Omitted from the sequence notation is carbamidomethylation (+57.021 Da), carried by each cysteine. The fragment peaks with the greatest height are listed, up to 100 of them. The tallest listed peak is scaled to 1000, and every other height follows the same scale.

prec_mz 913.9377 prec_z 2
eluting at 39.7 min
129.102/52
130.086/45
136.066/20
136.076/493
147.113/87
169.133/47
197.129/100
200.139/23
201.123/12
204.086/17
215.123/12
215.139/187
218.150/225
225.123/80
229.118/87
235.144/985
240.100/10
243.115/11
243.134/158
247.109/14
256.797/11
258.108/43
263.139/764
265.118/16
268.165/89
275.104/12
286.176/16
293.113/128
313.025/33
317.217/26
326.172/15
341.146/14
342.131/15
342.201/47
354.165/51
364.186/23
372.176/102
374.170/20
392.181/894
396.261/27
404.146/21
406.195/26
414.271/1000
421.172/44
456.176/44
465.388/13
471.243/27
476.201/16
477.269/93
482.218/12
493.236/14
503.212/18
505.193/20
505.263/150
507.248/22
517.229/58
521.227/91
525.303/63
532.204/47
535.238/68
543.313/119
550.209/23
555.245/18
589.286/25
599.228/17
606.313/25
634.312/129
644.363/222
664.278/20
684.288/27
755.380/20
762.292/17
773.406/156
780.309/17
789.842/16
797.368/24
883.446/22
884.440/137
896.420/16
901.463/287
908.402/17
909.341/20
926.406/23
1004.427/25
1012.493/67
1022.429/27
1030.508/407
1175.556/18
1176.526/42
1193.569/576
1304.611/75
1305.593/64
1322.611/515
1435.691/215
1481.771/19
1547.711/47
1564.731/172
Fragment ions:
y1 147.113
y2 218.150
y3 317.217
y4 414.271
y5 543.313
y6 644.363
y7 773.406
y8 901.463
y9 1030.508
y10 1193.569
y11 1322.611
y12 1435.691
y13 1564.731
b2 263.139
b3 392.181
b4 505.263
b5 634.312
b6 797.368
b7 926.406
y1-H2O 129.102
y1-NH3 130.086
y2-H2O 200.139
y2-NH3 201.123
y4-H2O 396.261
y5-H2O 525.303
y8-H2O 883.446
y8-NH3 884.440
y9-H2O 1012.493
y9-NH3²⁺ 507.248
y10-H2O 1175.556
y10-NH3 1176.526
y11-H2O 1304.611
y11-NH3 1305.593
y13-NH3 1547.711
b3-H2O 374.170
b7-H2O 908.402
a2 235.144
a3 364.186
a4 477.269
a5 606.313
int. PV-CO 169.133
int. PV 197.129
int. EI-CO 215.139
int. EI-H2O 225.123
int. VE 229.118
int. EQ-H2O 240.100
int. EI 243.134
int. EQ 258.108
int. EY-CO 265.118
int. PVA 268.165
int. EY-H2O 275.104
int. EY 293.113
int. EPV 326.172
int. VEI 342.201
int. EIE-H2O 354.165
int. EIE 372.176
int. IEY 406.195
int. YEQ 421.172
int. VEIE 471.243
int. EIEY 535.238
imm(Y) 136.076
Match: YVEIEYEQETEPVAK
Certainty: 99%
Modifications: none
Elemental formula: C82H123N17O30
Monoisotopic mass: 1825.8622 Da
Error: -0.7 ppm
Explained intensity: 92%
Backbone bonds with an ion: 13 of 14
Protein match: Protein MAK16 homolog (MAK16, Q9BXY0)
Precursor neutral mass: 1825.861 Da

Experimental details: The sample material stems from Homo sapiens. The fragments were produced by HCD.